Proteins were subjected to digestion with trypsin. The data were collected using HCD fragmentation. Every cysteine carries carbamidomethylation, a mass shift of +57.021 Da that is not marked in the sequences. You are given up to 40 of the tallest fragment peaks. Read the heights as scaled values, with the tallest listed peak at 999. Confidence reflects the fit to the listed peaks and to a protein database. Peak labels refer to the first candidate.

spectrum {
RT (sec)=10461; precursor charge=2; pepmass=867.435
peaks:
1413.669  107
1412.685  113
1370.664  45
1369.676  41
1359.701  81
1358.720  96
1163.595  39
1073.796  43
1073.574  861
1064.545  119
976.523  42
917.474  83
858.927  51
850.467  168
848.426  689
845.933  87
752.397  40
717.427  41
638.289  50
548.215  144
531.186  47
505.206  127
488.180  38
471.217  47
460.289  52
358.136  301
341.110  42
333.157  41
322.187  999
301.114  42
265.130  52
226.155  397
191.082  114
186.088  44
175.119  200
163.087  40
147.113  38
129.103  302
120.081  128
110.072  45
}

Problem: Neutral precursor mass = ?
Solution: The calculation (m/z − 1.00728) × 2 returns 1732.855 Da.

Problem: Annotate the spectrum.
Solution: 120.081 = F immonium | 163.087 = a1 | 175.119 = y1 | 186.088 = GQ internal | 191.082 = b1 | 226.155 = PK internal | 301.114 = QGD internal | 322.187 = y2 | 358.136 = GQGD internal | 531.186 = b5-NH3 | 548.215 = b5 | 638.289 = y5 | 848.426 = y7 | 858.927 = parent-NH3 2+ | 976.523 = y8 | 1073.574 = y9 | 1358.720 = y12 | 1412.685 = b13

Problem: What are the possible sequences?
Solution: [Carbamyl]-FGQGDLPKPINSDFR
Reliability: 0.99
Not ruled out: n/a

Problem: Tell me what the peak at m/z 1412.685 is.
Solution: That's b13 at m/z 1412.685, in other words the first 13 residues (FGQGDLPKPINSD), charge 1+.

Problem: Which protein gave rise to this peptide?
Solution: E3 SUMO-protein ligase RanBP2 (RANBP2, P49792), residues 1459 to 1473.